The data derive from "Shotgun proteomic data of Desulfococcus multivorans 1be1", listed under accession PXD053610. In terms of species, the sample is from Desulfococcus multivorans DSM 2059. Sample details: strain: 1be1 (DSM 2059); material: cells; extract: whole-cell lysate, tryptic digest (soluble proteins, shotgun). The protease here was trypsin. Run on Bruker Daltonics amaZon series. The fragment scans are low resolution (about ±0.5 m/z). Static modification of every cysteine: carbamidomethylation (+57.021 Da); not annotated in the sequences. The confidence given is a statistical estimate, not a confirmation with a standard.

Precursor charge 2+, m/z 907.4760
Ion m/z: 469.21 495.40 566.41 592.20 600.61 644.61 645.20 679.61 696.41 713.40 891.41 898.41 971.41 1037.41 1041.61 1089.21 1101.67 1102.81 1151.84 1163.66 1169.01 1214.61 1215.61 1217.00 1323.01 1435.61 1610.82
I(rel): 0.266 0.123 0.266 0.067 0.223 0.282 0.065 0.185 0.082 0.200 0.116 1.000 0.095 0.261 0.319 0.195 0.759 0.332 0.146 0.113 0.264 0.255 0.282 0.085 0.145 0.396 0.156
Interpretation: NPEQMLPILDAVMSAGK - strong
PTMs: none
Molecular formula: C78H132N20O25S2
Calculated mass: 1812.9114 Da
Mass error: +14.4 ppm
Backbone bonds with an ion: 7 of 16
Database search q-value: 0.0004
Protein: adenine deaminase (dsmv_2383, S7TTR8)
Position in protein: 179-195
Taxon: Desulfococcus multivorans
Measured neutral mass: 1812.937 Da
Order not shown by the fragments: N1-Q4, P7-I8, L9-D10, V12-A15, G16-K17
Assignments: 469.21 b(4), 592.20 y(6), 645.20 y(7)-H2O, 696.41 b(6)-NH3, 713.40 b(6), 891.41 y(9), 898.41 prec-H2O^2, 1101.67 y(11), 1102.81 y(11) isotope, 1151.84 b(10), 1214.61 y(12), 1435.61 b(13)-NH3, 1610.82 b(15)